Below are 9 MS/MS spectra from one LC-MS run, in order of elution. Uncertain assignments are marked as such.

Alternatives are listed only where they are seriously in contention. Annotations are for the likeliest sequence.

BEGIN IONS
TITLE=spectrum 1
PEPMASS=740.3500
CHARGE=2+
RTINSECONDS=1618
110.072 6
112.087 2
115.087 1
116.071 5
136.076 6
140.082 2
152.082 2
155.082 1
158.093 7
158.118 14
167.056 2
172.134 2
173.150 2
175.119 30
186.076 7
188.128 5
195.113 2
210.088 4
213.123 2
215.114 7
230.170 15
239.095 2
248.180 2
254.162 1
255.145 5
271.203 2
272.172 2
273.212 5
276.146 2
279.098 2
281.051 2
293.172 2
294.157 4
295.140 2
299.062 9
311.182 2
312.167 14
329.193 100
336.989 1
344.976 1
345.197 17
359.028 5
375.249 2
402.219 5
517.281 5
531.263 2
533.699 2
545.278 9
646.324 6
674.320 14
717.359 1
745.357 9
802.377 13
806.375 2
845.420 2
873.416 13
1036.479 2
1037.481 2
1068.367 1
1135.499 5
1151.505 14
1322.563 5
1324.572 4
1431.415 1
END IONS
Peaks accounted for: 112.087 [Imm-R-NH3] | 136.076 [Imm-Y] | 155.082 [GP internal] | 158.093 [y1-NH3+] | 175.119 [y1+] | 230.170 [tag ion] | 254.162 [y2-H2O+] | 255.145 [y2-NH3+] | 272.172 [y2+] | 279.098 [YD internal] | 311.182 [y3-H2O+] | 312.167 [y3-NH3+] | 329.193 [y3+] | 345.197 [b1+] | 402.219 [b2+] | 517.281 [a3+] | 545.278 [b3+] | 646.324 [a4+] | 674.320 [b4+] | 717.359 [a5+] | 745.357 [b5+] | 802.377 [b6+] | 806.375 [y8+] | 845.420 [a7+] | 873.416 [b7+] | 1036.479 [b8+] | 1037.481 [b8+ isotope] | 1135.499 [y11+] | 1151.505 [b9+]
Best hit: (+229.16)-DGE(+14.02)EAGAYDGPR
Confidence: 0.65
Could also be: (+229.16)-DGEE(+14.02)AGAYDGPR (confidence 0.25)
Positional isomers that this scan does not fully resolve.
Protein: Protein disulfide-isomerase A3 (Pdia3, P27773); Position in protein: 108-119

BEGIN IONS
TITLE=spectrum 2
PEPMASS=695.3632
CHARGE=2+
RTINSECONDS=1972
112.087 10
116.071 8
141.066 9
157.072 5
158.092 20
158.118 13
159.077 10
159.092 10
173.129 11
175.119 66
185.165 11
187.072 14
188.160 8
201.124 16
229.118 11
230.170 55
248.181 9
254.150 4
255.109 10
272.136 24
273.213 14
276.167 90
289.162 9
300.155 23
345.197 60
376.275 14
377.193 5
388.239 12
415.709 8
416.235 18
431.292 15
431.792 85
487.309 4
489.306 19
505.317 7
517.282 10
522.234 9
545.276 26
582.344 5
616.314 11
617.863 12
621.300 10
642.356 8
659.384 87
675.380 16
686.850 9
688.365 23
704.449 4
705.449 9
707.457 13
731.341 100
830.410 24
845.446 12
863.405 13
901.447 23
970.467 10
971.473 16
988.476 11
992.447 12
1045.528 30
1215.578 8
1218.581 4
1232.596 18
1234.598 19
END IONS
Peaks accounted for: 112.087 [Imm-R-NH3] | 141.066 [AS-H2O internal] | 158.092 [y1-NH3+] | 159.077 [AS internal] | 173.129 [SL-CO internal] | 175.119 [y1+] | 187.072 [AD internal] | 201.124 [SL internal] | 230.170 [tag ion] | 272.136 [y2-NH3+] | 289.162 [y2+] | 345.197 [b1+] | 388.239 [a2+] | 416.235 [b2+] | 517.282 [a3+] | 545.276 [b3+] | 616.314 [b4+] | 642.356 [y6-NH3+] | 659.384 [y6+] | 686.850 [precursor-NH3++] | 731.341 [b5+] | 830.410 [b6+] | 845.446 [y8+] | 901.447 [b7+] | 970.467 [b8-H2O+] | 988.476 [b8+] | 1045.528 [y10+]
Best hit: (+229.16)-DAEADVASLNR
Confidence: 0.99
Formula: C54[13C]4H97N16[15N]O22; Calculated mass: 1388.7099 Da; Mass error: +1.4 ppm; Backbone bonds with an ion: 10 of 10; Peptide ends: one end was not made by the enzyme

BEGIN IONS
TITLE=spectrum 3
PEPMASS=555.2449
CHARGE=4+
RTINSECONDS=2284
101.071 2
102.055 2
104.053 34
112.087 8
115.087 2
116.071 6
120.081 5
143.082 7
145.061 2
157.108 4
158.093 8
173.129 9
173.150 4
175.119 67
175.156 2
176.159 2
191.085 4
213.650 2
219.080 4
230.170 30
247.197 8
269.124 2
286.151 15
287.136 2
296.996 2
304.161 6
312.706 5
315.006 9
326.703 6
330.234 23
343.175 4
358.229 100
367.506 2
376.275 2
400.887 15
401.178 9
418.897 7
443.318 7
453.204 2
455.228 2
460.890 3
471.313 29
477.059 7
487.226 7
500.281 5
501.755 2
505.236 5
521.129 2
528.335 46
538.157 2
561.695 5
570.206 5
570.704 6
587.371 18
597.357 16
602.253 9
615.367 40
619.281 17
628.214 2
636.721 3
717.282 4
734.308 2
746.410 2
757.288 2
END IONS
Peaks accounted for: 101.071 [Imm-Q] | 102.055 [Imm-E] | 104.053 [Imm-M] | 112.087 [Imm-R-NH3] | 145.061 [GS internal] | 157.108 [y1-H2O+] | 158.093 [y1-NH3+] | 175.119 [y1+] | 191.085 [SM-CO internal] | 219.080 [SM internal] | 230.170 [tag ion] | 286.151 [y2-H2O+] | 287.136 [y2-NH3+] | 304.161 [y2+] | 330.234 [a1+] | 358.229 [b1+] | 401.178 [y3-NH3+] | 443.318 [a2+] | 471.313 [b2+] | 487.226 [y4-H2O+] | 505.236 [y4+] | 528.335 [b3+] | 570.206 [y9-H2O++] | 570.704 [y9-H2O++ isotope] | 587.371 [a4+] | 597.357 [b4-H2O+] | 602.253 [y5-NH3+] | 615.367 [b4+] | 619.281 [y5+] | 628.214 [y10-NH3++] | 636.721 [y10++] | 717.282 [y6-NH3+] | 734.308 [y6+] | 746.410 [b5+]
Best hit: (+229.16)-QLGSMSLDEQQDNSNER with a calcium ion in place of two protons (+37.947 Da); the site is not settled
Confidence: 0.90
Protein: DDB1 and CUL4 associated factor 6 (Dcaf6, A0A0A6YW54); Position in protein: 98-114

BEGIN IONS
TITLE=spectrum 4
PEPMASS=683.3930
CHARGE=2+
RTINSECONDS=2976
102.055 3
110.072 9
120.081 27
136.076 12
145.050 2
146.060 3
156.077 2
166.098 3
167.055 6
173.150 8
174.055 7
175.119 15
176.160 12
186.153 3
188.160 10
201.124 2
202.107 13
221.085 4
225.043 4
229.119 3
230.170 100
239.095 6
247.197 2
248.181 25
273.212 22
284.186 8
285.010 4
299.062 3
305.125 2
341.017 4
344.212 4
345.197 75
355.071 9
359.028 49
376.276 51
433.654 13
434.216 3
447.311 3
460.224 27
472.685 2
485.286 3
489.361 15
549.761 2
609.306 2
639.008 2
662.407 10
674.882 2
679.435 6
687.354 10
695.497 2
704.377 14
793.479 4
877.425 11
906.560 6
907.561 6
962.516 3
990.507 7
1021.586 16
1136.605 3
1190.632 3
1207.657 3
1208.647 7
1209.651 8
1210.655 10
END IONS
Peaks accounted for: 230.170 [tag ion] | 345.197 [b1+] | 376.276 [y1+] | 460.224 [b2+] | 489.361 [y2+] | 662.407 [y3-NH3+] | 674.882 [precursor-NH3++] | 679.435 [y3+] | 687.354 [b4+] | 793.479 [y4+] | 877.425 [b5+] | 906.560 [y5+] | 907.561 [y5+ isotope] | 962.516 [a6+] | 990.507 [b6+] | 1021.586 [y6+]
Best hit: (+229.16)-DDLNW(+3.99)LK(+229.16)
Confidence: 0.90
Formula: C56[13C]8H102N12[15N]2O18; Calculated mass: 1364.7706 Da; Mass error: +0.6 ppm; Backbone bonds with an ion: 6 of 6; Protein: Nebulin (Neb, A0A571BF58); Position in protein: 5325-5331

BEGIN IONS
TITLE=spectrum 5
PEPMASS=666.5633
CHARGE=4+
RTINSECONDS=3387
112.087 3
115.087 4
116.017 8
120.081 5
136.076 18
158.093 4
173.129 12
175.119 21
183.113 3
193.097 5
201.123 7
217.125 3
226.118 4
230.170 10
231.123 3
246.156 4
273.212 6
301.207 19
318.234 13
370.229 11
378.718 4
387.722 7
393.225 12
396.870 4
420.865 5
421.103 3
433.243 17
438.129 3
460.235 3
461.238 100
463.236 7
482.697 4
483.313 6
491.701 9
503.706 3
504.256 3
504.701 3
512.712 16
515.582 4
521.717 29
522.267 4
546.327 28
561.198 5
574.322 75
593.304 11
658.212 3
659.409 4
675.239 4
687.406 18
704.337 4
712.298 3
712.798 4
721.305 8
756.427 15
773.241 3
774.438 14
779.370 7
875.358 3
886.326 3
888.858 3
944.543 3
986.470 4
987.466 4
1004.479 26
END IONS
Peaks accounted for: 112.087 [Imm-R-NH3] | 120.081 [Imm-F] | 136.076 [Imm-Y] | 158.093 [y1-NH3+] | 173.129 [IS-CO internal] | 175.119 [y1+] | 183.113 [IS-H2O internal] | 201.123 [IS internal] | 226.118 [PQ internal] | 230.170 [tag ion] | 246.156 [y2+] | 273.212 [a1+] | 301.207 [b1+] | 393.225 [y3+] | 433.243 [a2+] | 438.129 [IGND(+37.95) internal] | 461.238 [b2+] | 504.256 [y4-H2O+] | 522.267 [y4+] | 546.327 [a3+] | 574.322 [b3+] | 593.304 [y5+] | 659.409 [a4+] | 687.406 [b4+] | 704.337 [y6-H2O+] | 712.298 [y13-H2O++] | 712.798 [y13-NH3++] | 721.305 [y13++] | 756.427 [b5-H2O+] | 774.438 [b5+] | 779.370 [y7+] | 888.858 [y16++] | 944.543 [b7+] | 986.470 [y9-H2O+] | 987.466 [y9-H2O+ isotope] | 1004.479 [y9+]
Best hit: (+229.16)-AC(+57.02)LISLGYDIGNDPQGEAEFAR, carrying a calcium ion in place of two protons (+37.947 Da) at an undetermined site
Confidence: 0.90
Protein: Alpha-actinin-1 (Actn1, Q7TPR4); Position in protein: 773-794

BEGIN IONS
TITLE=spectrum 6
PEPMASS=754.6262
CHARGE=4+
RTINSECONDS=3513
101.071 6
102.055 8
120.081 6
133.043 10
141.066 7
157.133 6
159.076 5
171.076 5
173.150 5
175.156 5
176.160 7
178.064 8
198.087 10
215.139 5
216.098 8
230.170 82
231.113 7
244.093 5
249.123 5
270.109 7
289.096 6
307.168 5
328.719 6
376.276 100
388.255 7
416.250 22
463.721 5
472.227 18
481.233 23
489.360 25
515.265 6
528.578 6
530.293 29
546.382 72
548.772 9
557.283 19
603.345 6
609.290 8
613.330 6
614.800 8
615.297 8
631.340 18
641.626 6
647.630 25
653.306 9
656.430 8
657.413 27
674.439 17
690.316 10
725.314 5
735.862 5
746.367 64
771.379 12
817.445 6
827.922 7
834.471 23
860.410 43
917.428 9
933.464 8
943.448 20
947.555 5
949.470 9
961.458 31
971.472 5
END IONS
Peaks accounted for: 101.071 [Imm-Q] | 102.055 [Imm-E] | 133.043 [Imm-C(cam)] | 141.066 [GT-H2O internal] | 159.076 [GT internal] | 198.087 [NT-H2O internal] | 215.139 [TL internal] | 216.098 [NT internal] | 230.170 [tag ion] | 289.096 [C(+57.02)Q internal] | 376.276 [y1+] | 388.255 [a1+] | 416.250 [b1+] | 489.360 [y2+] | 530.293 [b2+] | 546.382 [y3+] | 603.345 [a3+] | 613.330 [b3-H2O+] | 614.800 [y8++] | 615.297 [y8++ isotope] | 631.340 [b3+] | 656.430 [y4-H2O+] | 657.413 [y4-NH3+] | 674.439 [y4+] | 735.862 [y10++] | 746.367 [b4+] | 771.379 [y11++] | 817.445 [y5-NH3+] | 827.922 [y12++] | 834.471 [y5+] | 860.410 [b5+] | 933.464 [a6+] | 943.448 [b6-H2O+] | 947.555 [y6+] | 961.458 [b6+] | 971.472 [y15++]
Best hit: (+229.16)-WNTDNTLGTEIAIEDQIC(+57.02)QGLK(+229.16), carrying a calcium ion in place of two protons (+37.947 Da) at an undetermined site
Confidence: 0.90
Protein: Non-selective voltage-gated ion channel VDAC2 (Vdac2, Q60930); Position in protein: 87-108

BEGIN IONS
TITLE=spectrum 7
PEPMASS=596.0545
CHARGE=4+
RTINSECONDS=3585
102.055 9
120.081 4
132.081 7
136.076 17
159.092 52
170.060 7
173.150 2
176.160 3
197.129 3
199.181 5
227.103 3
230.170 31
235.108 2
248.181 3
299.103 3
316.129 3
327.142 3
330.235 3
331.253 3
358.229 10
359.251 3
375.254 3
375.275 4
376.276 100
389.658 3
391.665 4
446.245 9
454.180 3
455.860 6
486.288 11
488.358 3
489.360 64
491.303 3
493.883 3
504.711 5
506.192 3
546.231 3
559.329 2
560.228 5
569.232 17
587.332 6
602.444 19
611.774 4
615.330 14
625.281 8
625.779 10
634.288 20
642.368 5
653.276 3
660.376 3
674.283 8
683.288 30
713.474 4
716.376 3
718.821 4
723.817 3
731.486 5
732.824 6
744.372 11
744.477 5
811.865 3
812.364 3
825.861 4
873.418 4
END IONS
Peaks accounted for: none
Best hit: no confident match

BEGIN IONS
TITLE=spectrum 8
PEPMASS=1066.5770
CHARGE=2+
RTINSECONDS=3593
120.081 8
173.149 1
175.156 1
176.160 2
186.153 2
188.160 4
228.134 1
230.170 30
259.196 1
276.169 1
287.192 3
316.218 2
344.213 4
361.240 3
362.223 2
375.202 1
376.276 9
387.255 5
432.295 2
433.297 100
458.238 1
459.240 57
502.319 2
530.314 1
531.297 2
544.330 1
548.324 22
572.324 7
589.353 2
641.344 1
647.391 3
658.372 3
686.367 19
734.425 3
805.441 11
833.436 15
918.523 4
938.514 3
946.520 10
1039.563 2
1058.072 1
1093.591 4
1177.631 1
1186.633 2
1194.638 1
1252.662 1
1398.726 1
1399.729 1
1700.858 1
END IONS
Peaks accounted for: 120.081 [Imm-F] | 228.134 [IN internal] | 230.170 [tag ion] | 259.196 [a1+] | 287.192 [b1+] | 316.218 [a2+] | 344.213 [b2+] | 375.202 [INF internal] | 376.276 [y1+] | 433.297 [y2+] | 459.240 [b3+] | 530.314 [y3-H2O+] | 531.297 [y3-NH3+] | 544.330 [a4+] | 548.324 [y3+] | 572.324 [b4+] | 647.391 [y4+] | 658.372 [a5+] | 686.367 [b5+] | 734.425 [y5+] | 805.441 [a6+] | 833.436 [b6+] | 918.523 [a7+] | 938.514 [y7+] | 946.520 [b7+] | 1039.563 [y8+] | 1058.072 [precursor-NH3++] | 1093.591 [b8+] | 1186.633 [y9+] | 1194.638 [b9+] | 1398.726 [b11+] | 1399.729 [b11+ isotope]
Best hit: (+229.16)-GGDINFLFTGFSVN(+0.98)GK(+229.16)
Confidence: 0.99
Formula: C93[13C]8H152N20[15N]2O28; Calculated mass: 2131.1356 Da; Mass error: +1.8 ppm; Backbone bonds with an ion: 14 of 15; Protein: BOS complex subunit NOMO1 (Nomo1, Q6GQT9); Position in protein: 111-126

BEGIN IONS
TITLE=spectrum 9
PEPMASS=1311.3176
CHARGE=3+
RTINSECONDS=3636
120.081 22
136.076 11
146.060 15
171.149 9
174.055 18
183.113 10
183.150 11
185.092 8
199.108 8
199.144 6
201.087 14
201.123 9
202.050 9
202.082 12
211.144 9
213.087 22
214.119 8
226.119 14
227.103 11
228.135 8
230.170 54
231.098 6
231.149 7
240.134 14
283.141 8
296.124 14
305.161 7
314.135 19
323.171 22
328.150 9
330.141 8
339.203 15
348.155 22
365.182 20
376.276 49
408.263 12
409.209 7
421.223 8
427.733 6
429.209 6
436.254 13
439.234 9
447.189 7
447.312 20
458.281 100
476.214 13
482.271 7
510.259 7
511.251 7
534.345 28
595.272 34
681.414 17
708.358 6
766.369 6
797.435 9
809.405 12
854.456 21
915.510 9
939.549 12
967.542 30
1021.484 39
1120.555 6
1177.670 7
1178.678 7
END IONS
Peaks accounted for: 120.081 [Imm-F] | 136.076 [Imm-Y] | 230.170 [tag ion] | 323.171 [PPQ internal] | 339.203 [PQI internal] | 376.276 [y1+] | 427.733 [b5++] | 436.254 [LPPQ internal] | 447.312 [y2+] | 458.281 [b1+] | 534.345 [y3+] | 681.414 [y4+] | 797.435 [b4+] | 854.456 [b5+] | 915.510 [y6+] | 939.549 [a6+] | 967.542 [b6+] | 1177.670 [b8+] | 1178.678 [b8+ isotope]
Best hit: (+229.16)-K(+100.02)PQNGIPLPPQIFNEEQYC(+57.02)GDFDSFFSAK(+229.16)
Confidence: 0.40

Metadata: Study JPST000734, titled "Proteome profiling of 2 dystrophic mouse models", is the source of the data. Source species: Mus musculus. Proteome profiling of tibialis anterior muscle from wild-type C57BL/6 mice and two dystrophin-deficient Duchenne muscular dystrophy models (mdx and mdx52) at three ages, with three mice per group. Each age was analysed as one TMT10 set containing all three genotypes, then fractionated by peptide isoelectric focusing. Sample conditions: strain: C57BL/6 background; material: tibialis anterior muscle; health: mixed: healthy and Duchenne muscular dystrophy models; multiplexed genotypes: wild type, mdx, mdx52 (3 mice each); fraction: IEF fraction 10. Digestion enzyme: trypsin. The peptide ions were fragmented by HCD; the mass spectrometer was Q Exactive.